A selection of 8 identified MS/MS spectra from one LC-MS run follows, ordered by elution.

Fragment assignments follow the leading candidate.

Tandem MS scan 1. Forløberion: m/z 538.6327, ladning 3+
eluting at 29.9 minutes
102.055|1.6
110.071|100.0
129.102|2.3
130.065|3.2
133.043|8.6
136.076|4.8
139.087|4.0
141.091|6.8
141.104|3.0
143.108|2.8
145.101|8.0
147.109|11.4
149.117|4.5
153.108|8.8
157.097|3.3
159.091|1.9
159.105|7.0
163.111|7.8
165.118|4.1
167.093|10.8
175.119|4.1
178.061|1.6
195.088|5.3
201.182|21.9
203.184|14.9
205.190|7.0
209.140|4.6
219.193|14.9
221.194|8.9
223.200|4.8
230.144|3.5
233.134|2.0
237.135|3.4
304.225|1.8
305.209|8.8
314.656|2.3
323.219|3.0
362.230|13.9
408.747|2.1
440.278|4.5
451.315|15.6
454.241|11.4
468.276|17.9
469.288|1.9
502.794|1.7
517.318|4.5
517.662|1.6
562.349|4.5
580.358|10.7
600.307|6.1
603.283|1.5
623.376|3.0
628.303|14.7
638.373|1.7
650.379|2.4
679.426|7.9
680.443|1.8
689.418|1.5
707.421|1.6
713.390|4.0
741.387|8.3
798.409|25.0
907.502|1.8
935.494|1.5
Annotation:
m/z 451.315: y1+
m/z 580.358: y2+
m/z 679.426: y3+
m/z 408.747: y4++
m/z 468.276: b1+
m/z 628.303: b2+
m/z 741.387: b3+
m/z 798.409: b4+
m/z 562.349: y2-H2O+
m/z 440.278: a1+
m/z 600.307: a2+
m/z 713.390: a3+
m/z 167.093: internal GH-CO
m/z 195.088: internal GH
m/z 209.140: internal HV-CO
m/z 237.135: internal HV
m/z 102.055: E immonium
m/z 110.071: H immonium
m/z 133.043: C(cam) immonium
m/z 136.076: Y immonium
m/z 305.209: cleaved tag
Proposed sequence: (itraq8)-YC(cam)LGHVEK(itraq8)
Certainty: very strong, 99%
Also possible: nothing close

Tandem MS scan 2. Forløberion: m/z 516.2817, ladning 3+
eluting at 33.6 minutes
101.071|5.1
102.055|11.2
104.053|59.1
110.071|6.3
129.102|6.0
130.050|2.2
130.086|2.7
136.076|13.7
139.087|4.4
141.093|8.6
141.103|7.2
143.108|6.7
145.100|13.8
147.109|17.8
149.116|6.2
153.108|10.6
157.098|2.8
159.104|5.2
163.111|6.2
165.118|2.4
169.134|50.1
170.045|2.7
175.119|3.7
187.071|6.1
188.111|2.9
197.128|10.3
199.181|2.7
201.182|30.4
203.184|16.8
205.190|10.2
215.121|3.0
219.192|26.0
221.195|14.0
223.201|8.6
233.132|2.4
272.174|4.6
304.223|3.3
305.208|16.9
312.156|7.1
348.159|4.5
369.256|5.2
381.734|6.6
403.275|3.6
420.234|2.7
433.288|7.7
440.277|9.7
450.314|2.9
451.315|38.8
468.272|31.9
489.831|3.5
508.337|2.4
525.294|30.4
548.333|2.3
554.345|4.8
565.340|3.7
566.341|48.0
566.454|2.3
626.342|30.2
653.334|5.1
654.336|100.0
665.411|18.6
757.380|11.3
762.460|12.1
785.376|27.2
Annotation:
m/z 451.315: y1+
m/z 566.341: y2+
m/z 665.411: y3+
m/z 762.460: y4+
m/z 381.734: y4++
m/z 468.272: b1+
m/z 525.294: b2+
m/z 654.336: b3+
m/z 785.376: b4+
m/z 548.333: y2-H2O+
m/z 440.277: a1+
m/z 626.342: a3+
m/z 757.380: a4+
m/z 169.134: internal PV-CO
m/z 187.071: internal GE
m/z 197.128: internal PV
m/z 312.156: internal PVD
m/z 102.055: E immonium
m/z 104.053: M immonium
m/z 136.076: Y immonium
Proposed sequence: (itraq8)-YGEMPVDK(itraq8)
Certainty: very strong, 99%
Also possible: nothing close

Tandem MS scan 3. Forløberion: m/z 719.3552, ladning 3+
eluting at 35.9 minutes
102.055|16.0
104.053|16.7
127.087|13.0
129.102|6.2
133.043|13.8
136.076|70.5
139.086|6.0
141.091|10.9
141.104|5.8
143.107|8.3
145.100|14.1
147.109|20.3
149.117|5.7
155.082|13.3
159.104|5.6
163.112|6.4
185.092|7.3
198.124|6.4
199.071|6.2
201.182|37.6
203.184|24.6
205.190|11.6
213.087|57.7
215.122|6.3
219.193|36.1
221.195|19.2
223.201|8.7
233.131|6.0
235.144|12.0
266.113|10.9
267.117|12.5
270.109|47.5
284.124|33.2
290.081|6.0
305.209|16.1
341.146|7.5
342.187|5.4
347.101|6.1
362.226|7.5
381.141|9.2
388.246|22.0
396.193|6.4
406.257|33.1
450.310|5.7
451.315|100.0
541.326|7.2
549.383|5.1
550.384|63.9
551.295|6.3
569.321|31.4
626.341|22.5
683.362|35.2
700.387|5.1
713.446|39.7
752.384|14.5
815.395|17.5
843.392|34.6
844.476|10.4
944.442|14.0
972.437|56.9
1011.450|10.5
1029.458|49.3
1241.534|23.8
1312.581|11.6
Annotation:
m/z 451.315: y1+
m/z 550.384: y2+
m/z 713.446: y3+
m/z 406.257: b1+
m/z 569.321: b2+
m/z 626.341: b3+
m/z 683.362: b4+
m/z 843.392: b5+
m/z 972.437: b6+
m/z 1029.458: b7+
m/z 1241.534: b9+
m/z 1312.581: b10+
m/z 1011.450: b7-H2O+
m/z 541.326: a2+
m/z 815.395: a5+
m/z 944.442: a6+
m/z 127.087: internal GP-CO
m/z 155.082: internal GP
m/z 185.092: internal PD-CO
m/z 213.087: internal PD
m/z 266.113: internal EGP-H2O
m/z 270.109: internal GPD
m/z 284.124: internal EGP
m/z 290.081: internal C(cam)E
m/z 341.146: internal GPDA
m/z 347.101: internal GC(cam)E
m/z 102.055: E immonium
m/z 104.053: M immonium
m/z 133.043: C(cam) immonium
m/z 136.076: Y immonium
m/z 305.209: cleaved tag
Proposed sequence: (itraq8)-TYGGC(cam)EGPDAMYVK(itraq8)
Certainty: very strong, 99%
Also possible: nothing close

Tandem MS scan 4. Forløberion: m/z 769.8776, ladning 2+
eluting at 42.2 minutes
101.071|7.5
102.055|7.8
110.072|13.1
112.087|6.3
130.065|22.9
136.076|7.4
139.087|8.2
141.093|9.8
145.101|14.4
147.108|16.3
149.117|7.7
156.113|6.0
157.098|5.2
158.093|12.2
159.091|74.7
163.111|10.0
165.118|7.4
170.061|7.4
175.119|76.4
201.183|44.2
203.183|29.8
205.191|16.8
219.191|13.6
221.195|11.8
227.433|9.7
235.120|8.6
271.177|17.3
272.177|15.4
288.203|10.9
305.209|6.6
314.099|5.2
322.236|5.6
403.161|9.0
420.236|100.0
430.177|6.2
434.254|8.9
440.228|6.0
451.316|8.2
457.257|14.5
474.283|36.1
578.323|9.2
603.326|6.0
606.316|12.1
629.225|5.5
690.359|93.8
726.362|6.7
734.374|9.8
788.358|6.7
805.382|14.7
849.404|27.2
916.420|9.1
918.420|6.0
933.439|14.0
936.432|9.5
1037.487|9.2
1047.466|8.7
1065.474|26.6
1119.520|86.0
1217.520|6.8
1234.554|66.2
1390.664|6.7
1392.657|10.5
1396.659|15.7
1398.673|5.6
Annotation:
m/z 175.119: y1+
m/z 288.203: y2+
m/z 474.283: y3+
m/z 603.326: y4+
m/z 690.359: y5+
m/z 805.382: y6+
m/z 933.439: y7+
m/z 1119.520: y8+
m/z 420.236: b1+
m/z 606.316: b2+
m/z 734.374: b3+
m/z 849.404: b4+
m/z 936.432: b5+
m/z 1065.474: b6+
m/z 158.093: y1-NH3+
m/z 271.177: y2-NH3+
m/z 457.257: y3-NH3+
m/z 788.358: y6-NH3+
m/z 916.420: y7-NH3+
m/z 918.420: b5-H2O+
m/z 1047.466: b6-H2O+
m/z 578.323: a2+
m/z 1037.487: a6+
m/z 403.161: internal SEW
m/z 101.071: Q immonium
m/z 102.055: E immonium
m/z 112.087: R-NH3 immonium
m/z 159.091: W immonium
Proposed sequence: (itraq8)-DWQDSEWIR
Certainty: very strong, 99%
Also possible: nothing close

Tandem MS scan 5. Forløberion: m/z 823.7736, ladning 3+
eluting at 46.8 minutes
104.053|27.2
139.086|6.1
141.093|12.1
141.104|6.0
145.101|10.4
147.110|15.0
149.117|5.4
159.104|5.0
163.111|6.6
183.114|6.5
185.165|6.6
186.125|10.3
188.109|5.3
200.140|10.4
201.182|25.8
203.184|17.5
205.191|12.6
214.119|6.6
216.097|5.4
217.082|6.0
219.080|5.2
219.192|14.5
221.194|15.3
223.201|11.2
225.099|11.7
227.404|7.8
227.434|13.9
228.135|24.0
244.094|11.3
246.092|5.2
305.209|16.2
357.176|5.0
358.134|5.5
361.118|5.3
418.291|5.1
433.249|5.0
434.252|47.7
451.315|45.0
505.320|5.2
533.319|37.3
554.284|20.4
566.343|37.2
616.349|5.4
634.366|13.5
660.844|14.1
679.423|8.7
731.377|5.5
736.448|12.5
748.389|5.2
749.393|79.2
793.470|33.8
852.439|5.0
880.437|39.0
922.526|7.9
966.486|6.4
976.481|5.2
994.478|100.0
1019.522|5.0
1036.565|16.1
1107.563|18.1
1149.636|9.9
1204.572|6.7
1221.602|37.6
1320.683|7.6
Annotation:
m/z 451.315: y1+
m/z 566.343: y2+
m/z 679.423: y3+
m/z 736.448: y4+
m/z 793.470: y5+
m/z 922.526: y6+
m/z 1036.565: y7+
m/z 1149.636: y8+
m/z 434.252: b1+
m/z 533.319: b2+
m/z 634.366: b3+
m/z 749.393: b4+
m/z 880.437: b5+
m/z 994.478: b6+
m/z 1107.563: b7+
m/z 1221.602: b8+
m/z 1320.683: b9+
m/z 1019.522: y7-NH3+
m/z 852.439: y13-NH3++
m/z 616.349: b3-H2O+
m/z 731.377: b4-H2O+
m/z 976.481: b6-H2O+
m/z 1204.572: b8-NH3+
m/z 505.320: a2+
m/z 966.486: a6+
m/z 186.125: internal NV-CO
m/z 200.140: internal NL-CO
m/z 214.119: internal NV
m/z 216.097: internal NE-CO
m/z 217.082: internal TD
m/z 228.135: internal NL
m/z 244.094: internal NE
m/z 246.092: internal MN
m/z 357.176: internal INE
m/z 358.134: internal NEGG
m/z 361.118: internal DMN
m/z 104.053: M immonium
m/z 305.209: cleaved tag
Proposed sequence: (itraq8)-EVTDMNLNVINEGGIDK(itraq8)
Certainty: very strong, 99%
Also possible: nothing close

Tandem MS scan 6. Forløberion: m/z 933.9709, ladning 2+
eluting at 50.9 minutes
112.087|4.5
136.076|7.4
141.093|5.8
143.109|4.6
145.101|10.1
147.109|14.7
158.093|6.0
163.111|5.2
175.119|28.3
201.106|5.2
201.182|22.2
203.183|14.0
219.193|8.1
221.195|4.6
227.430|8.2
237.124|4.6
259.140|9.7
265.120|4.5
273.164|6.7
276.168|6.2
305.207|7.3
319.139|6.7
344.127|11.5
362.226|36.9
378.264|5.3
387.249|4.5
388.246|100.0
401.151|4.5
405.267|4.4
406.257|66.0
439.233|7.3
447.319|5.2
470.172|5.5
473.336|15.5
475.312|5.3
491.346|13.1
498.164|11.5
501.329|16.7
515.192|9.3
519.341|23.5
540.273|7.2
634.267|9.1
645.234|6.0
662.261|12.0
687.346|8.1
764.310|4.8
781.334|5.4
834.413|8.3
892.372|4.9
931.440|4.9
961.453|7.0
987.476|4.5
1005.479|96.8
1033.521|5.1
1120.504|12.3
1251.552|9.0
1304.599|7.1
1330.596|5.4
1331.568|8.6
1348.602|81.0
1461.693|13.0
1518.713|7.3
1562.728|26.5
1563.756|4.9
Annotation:
m/z 175.119: y1+
m/z 276.168: y2+
m/z 439.233: y3+
m/z 540.273: y4+
m/z 687.346: y5+
m/z 834.413: y6+
m/z 1005.479: y8+
m/z 1120.504: y9+
m/z 1251.552: y10+
m/z 1348.602: y11+
m/z 1461.693: y12+
m/z 406.257: b1+
m/z 519.341: b2+
m/z 1033.521: b7+
m/z 158.093: y1-NH3+
m/z 259.140: y2-NH3+
m/z 931.440: y7-NH3+
m/z 987.476: y8-H2O+
m/z 1330.596: y11-H2O+
m/z 1331.568: y11-NH3+
m/z 501.329: b2-H2O+
m/z 378.264: a1+
m/z 491.346: a2+
m/z 237.124: internal TY-CO
m/z 265.120: internal TY
m/z 319.139: internal GNF
m/z 344.127: internal PMD
m/z 401.151: internal PMDG
m/z 515.192: internal PMDGN
m/z 662.261: internal PMDGNF
m/z 112.087: R-NH3 immonium
m/z 136.076: Y immonium
Proposed sequence: (itraq8)-TIPMDGNFFTYTR
Certainty: very strong, 99%
Also possible: nothing close

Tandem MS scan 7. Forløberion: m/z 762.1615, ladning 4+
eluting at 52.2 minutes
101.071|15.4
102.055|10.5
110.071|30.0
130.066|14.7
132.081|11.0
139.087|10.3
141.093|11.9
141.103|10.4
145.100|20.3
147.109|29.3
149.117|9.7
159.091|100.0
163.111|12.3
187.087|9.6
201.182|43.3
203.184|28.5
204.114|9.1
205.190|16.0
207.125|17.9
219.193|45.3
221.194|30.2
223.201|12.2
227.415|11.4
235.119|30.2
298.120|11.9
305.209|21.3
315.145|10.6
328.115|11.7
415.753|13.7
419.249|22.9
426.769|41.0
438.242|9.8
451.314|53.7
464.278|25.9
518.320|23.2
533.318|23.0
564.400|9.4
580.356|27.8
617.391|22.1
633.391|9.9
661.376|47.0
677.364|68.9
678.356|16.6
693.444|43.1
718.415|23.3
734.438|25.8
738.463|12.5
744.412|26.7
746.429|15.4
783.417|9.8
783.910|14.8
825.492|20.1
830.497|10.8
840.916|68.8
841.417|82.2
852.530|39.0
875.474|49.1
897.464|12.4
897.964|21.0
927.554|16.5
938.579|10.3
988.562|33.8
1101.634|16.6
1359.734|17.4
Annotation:
m/z 451.314: y1+
m/z 564.400: y2+
m/z 738.463: y4+
m/z 825.492: y5+
m/z 938.579: y6+
m/z 852.530: b2+
m/z 426.769: b2++
m/z 677.364: b7++
m/z 840.916: b10++
m/z 897.464: b11++
m/z 101.071: Q immonium
m/z 159.091: W immonium
m/z 305.209: cleaved tag
m/z 841.417: b10++ 13C
m/z 897.964: b11++ 13C
Proposed sequence: (itraq8)-K(itraq8)DPTGMDPDDIWQLSSSLK(itraq8)
Certainty: very strong, 99%
Also possible: nothing close
Looks chimeric with: (itraq8)-NVVEELLSGNPHIEK(itraq8)/3 at m/z 762.76, with b2+ 518.320, y2+ 580.356, b3+ 617.391, y3+ 693.444, b4+ 746.429, y4+ 830.497, b5+ 875.474, y5+ 927.554, b6+ 988.562, b7+ 1101.634, b10+ 1359.734

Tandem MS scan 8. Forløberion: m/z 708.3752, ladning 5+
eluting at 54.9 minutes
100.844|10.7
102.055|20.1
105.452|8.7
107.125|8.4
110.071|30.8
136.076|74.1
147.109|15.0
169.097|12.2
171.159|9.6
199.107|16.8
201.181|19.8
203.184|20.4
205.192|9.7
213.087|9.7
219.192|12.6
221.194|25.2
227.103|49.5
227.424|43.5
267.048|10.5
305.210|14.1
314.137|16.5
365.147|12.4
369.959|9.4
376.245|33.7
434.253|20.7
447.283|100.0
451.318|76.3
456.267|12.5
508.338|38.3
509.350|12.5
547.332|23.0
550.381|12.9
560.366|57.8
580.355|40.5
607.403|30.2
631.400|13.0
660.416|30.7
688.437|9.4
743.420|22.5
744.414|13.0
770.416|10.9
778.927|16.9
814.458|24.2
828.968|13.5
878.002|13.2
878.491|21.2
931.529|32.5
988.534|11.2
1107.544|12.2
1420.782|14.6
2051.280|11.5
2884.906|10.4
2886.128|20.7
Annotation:
m/z 451.318: y1+
m/z 580.355: y2+
m/z 743.420: y3+
m/z 814.458: y4+
m/z 376.245: b1+
m/z 447.283: b2+
m/z 560.366: b3+
m/z 631.400: b4+
m/z 688.437: b5+
m/z 778.927: b13++
m/z 878.002: b15++
m/z 199.107: internal PE-CO
m/z 227.103: internal PE
m/z 102.055: E immonium
m/z 110.071: H immonium
m/z 136.076: Y immonium
m/z 305.210: cleaved tag
Proposed sequence: (itraq8)-AALAGGTTMIIDHVVPEPESSLTEAYEK(itraq8)
Certainty: strong, 90%
Also possible: nothing close

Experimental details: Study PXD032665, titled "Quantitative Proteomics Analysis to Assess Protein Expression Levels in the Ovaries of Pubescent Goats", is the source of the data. Source species: Capra hircus. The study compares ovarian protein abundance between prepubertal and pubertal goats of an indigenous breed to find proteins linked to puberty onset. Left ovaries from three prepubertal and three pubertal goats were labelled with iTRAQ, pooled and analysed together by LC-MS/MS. Sample conditions: strain: Anhui white goat; material: ovary; itraq mix: prepubertal and pubertal ovaries. Protease used: trypsin. Run on Q Exactive HF.